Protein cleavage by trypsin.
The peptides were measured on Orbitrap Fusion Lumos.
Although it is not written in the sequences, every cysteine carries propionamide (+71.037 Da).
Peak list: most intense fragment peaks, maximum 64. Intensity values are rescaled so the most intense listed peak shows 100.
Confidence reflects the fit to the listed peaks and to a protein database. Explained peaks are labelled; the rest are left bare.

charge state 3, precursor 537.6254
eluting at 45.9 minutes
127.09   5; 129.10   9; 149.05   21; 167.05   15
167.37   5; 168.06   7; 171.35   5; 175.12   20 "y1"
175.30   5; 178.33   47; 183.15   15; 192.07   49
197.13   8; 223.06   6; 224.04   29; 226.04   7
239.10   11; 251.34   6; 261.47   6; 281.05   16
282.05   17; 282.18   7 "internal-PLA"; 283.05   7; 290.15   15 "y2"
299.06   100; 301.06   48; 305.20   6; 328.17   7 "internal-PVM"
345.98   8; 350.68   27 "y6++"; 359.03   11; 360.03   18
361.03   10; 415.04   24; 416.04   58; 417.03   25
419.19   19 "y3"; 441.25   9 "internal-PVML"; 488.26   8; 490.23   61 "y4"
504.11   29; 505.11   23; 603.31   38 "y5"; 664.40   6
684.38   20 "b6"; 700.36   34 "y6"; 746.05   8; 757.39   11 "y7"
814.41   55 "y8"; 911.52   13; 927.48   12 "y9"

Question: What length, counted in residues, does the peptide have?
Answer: The peptide is 15 residues long.

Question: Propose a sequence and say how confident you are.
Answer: LDKPVMLGGPLAEDR
Est. probability: 0.99

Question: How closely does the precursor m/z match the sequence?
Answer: Expected m/z 537.6239; deviation +2.8 ppm.